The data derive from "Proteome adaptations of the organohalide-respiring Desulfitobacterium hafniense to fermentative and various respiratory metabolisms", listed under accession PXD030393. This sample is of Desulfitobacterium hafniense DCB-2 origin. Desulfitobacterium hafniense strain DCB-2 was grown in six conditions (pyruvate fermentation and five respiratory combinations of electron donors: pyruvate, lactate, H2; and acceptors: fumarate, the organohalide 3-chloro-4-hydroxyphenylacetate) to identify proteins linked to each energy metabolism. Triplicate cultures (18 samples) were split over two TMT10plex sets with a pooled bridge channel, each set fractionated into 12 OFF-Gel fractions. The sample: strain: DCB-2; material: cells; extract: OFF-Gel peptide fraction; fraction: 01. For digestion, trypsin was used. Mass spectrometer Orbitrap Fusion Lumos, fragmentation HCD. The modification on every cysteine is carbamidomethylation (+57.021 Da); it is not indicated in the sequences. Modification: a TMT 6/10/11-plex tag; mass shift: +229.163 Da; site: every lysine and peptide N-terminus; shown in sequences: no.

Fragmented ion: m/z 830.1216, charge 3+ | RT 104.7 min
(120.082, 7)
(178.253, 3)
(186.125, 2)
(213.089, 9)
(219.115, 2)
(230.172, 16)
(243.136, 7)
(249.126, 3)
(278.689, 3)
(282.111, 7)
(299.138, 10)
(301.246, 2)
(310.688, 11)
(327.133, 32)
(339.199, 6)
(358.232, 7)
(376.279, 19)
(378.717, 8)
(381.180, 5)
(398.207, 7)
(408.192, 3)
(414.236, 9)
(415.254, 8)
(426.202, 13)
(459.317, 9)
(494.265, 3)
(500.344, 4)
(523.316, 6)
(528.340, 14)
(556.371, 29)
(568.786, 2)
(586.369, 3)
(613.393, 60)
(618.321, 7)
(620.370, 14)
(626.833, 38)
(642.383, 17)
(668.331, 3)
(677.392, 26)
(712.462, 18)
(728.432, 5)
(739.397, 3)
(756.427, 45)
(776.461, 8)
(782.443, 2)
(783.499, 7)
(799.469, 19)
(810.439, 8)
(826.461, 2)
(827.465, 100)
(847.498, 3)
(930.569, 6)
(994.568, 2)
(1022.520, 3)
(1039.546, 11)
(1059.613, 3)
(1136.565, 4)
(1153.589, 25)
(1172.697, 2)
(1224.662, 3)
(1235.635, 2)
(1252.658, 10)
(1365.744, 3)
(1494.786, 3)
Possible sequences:
* QGLNNAPDNVLEFAVGPM[Oxidation]K | 99%
Share of listed intensity explained: 84%
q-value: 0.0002
Precursor neutral mass: 2487.343 Da
Stretches of unproven order: P7-D8
Peak annotations:
- b6, 827.465
- y4-CH4SO, 613.393
- b5, 756.427
- int(PDN), 327.133
- y3-CH4SO, 556.371
- y4, 677.392
- b9, 1153.589
- y1, 376.279
- a6, 799.469
- y5-CH4SO, 712.462
- b4, 642.383
- tag ion, 230.172
- y3, 620.370
- b3, 528.340
- int(PDNV), 426.202
- y3²⁺, 310.688
- b8, 1039.546
- b10, 1252.658
- y2-CH4SO, 459.317
- int(PD), 213.089
- b2, 415.254
- y5, 776.461
- b6-NH3, 810.439
- int(LE), 243.136
- y6-CH4SO, 783.499
- imm F, 120.082
- b1, 358.232
- y2, 523.316
- y4²⁺, 339.199
- y7-CH4SO, 930.569
- a5, 728.432
- b9-NH3, 1136.565
- a3, 500.344
- y3-CH4SO²⁺, 278.689
- b8-NH3, 1022.520
- y8-CH4SO, 1059.613
- b12, 1494.786
- int(PDNVLE), 668.331
- y6, 847.498
- b11, 1365.744
- a10, 1224.662
- b5-NH3, 739.397
- b10-NH3, 1235.635
- y7, 994.568
- y9-CH4SO, 1172.697
- int(FA), 219.115